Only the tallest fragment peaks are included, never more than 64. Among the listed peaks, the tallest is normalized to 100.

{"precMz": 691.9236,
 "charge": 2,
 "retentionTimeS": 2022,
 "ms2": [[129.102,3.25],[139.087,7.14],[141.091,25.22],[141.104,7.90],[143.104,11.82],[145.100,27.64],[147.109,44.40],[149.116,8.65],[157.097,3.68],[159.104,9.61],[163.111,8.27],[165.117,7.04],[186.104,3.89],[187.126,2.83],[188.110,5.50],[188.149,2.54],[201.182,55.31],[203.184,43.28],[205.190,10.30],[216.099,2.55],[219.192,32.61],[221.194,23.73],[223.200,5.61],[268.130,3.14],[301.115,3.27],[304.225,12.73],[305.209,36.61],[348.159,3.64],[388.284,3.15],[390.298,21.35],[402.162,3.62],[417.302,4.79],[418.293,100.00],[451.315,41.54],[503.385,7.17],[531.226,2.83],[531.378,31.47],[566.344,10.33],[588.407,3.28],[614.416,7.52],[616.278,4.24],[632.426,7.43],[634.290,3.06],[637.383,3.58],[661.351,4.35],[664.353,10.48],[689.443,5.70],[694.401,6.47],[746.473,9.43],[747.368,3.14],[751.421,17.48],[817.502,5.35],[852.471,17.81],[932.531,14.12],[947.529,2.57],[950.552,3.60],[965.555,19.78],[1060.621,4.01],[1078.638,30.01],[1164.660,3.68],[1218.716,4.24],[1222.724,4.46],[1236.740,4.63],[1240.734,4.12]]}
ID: (itraq8)-ILTGGADK(itraq8)
Probability: 99%
Close rivals: none in contention
Theoretical neutral mass: 1381.8390 Da
Mass error: -4.6 ppm
Source protein: Pre-mRNA-processing factor 19 (PRPF19, A0A8C2RNM1)
Species: Capra hircus
Neutral mass: 1381.833 Da
Order not shown by the fragments: none
Peak identities:
internal TGG	216.099
internal GGAD	301.115
whole tag	305.209
a(1)	390.298
b(1)	418.293
y(1)	451.315
a(2)	503.385
b(2)	531.378
y(2)	566.344
b(3)-H2O	614.416
b(3)	632.426
y(3)	637.383
b(4)	689.443
y(4)	694.401
b(5)	746.473
y(5)	751.421
b(6)	817.502
y(6)	852.471
b(7)	932.531
y(7)-H2O	947.529
y(7)	965.555

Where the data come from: Sample from Capra hircus. Conditions of this sample: strain: Anhui white goat; material: ovary; itraq mix: prepubertal and pubertal ovaries. For digestion, trypsin was used. The mass spectrometer was Q Exactive HF.